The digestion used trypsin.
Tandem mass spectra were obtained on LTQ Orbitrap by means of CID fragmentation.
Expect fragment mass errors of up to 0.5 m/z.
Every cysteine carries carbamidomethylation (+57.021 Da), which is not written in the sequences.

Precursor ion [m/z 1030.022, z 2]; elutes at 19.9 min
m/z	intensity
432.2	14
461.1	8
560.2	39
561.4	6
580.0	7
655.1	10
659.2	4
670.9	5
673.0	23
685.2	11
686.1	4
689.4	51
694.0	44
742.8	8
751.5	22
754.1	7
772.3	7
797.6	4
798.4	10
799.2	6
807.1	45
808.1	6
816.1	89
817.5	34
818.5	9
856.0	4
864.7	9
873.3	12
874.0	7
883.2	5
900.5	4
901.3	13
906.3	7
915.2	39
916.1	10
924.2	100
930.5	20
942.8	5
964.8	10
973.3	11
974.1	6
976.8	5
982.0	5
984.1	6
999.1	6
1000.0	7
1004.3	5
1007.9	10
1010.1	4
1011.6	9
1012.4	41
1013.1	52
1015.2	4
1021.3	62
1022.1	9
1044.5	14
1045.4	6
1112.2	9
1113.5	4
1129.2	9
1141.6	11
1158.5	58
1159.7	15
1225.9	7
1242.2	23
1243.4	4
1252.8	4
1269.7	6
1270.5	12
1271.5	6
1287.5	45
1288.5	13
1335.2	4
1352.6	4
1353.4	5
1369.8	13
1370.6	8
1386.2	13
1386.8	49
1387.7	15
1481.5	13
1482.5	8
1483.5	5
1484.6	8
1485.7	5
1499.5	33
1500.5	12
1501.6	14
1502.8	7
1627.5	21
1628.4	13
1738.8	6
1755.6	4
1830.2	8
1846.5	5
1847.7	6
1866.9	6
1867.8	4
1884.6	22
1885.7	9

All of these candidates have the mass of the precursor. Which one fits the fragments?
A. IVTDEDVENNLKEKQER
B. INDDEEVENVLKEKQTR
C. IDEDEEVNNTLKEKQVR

IVTDEDVENNLKEKQER, choice A.

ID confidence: firm
Fragment matches:
| m/z | ion |
|---|---|
| 432.2 | y(3)+ |
| 560.2 | y(4)+ |
| 580.0 | y(9)++ |
| 655.1 | b(6)-H2O+ |
| 673.0 | b(6)+ |
| 689.4 | y(5)+ |
| 694.0 | y(11)++ |
| 751.5 | y(12)++ |
| 772.3 | b(7)+ |
| 816.1 | y(13)++ |
| 817.5 | y(6)+ |
| 818.5 | y(6)+ 13C |
| 873.3 | y(14)++ or a(8)+ |
| 883.2 | b(8)-H2O+ |
| 901.3 | b(8)+ |
| 924.2 | y(15)++ |
| 930.5 | y(7)+ |
| 973.3 | y(16)++ |
| 1015.2 | b(9)+ |
| 1021.3 | precursor-H2O++ |
| 1044.5 | y(8)+ |
| 1045.4 | y(8)+ 13C |
| 1129.2 | b(10)+ |
| 1158.5 | y(9)+ |
| 1159.7 | y(9)+ 13C |
| 1270.5 | y(10)-NH3+ |
| 1271.5 | y(10)-NH3+ 13C |
| 1287.5 | y(10)+ |
| 1288.5 | y(10)+ 13C |
| 1352.6 | b(12)-H2O+ |
| 1353.4 | b(12)-NH3+ |
| 1386.8 | y(11)+ |
| 1387.7 | y(11)+ 13C |
| 1481.5 | b(13)-H2O+ |
| 1484.6 | y(12)-NH3+ |
| 1485.7 | y(12)-NH3+ 13C |
| 1499.5 | b(13)+ |
| 1500.5 | b(13)+ 13C |
| 1501.6 | y(12)+ |
| 1627.5 | b(14)+ |
| 1628.4 | b(14)+ 13C |
| 1738.8 | b(15)-NH3+ |
| 1755.6 | b(15)+ |
| 1866.9 | b(16)-H2O+ |
| 1884.6 | b(16)+ |
| 1885.7 | b(16)+ 13C |